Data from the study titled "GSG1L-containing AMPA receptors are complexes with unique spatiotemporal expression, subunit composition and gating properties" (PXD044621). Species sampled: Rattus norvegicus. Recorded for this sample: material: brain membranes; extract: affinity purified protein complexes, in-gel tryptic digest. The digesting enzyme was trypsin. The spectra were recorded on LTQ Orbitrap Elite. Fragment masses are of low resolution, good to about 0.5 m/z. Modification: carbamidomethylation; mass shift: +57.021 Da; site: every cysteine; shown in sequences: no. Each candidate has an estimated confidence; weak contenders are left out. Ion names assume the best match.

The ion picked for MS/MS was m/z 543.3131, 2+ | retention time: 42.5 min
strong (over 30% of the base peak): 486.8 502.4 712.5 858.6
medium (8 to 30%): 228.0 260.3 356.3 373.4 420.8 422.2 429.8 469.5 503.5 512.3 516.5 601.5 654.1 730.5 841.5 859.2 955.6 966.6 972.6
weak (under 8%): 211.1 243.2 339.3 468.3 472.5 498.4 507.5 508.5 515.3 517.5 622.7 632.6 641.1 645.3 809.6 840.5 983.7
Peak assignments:
* 211.1 = b2-NH3
* 260.3 = y2
* 339.3 = b3-NH3
* 356.3 = b3
* 373.4 = y3
* 420.8 = y7-H2O^2
* 429.8 = y7^2
* 468.3 = b4-NH3
* 486.8 = y8^2
* 502.4 = y4
* 601.5 = y5
* 712.5 = y6-H2O
* 730.5 = y6
* 809.6 = b7-NH3
* 840.5 = y7-H2O
* 841.5 = y7-NH3
* 858.6 = y7
* 955.6 = y8-NH3
* 972.6 = y8
Best hit: INQT(fo)VEILK
Reliability: fairly confident
Close rivals: -
Monoisotopic mass: 1084.6128 Da | Explained intensity: 67% | Bond coverage: 7 of 8 | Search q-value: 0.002 | Precursor neutral mass: 1084.612 Da | Order taken from the database: L8-K9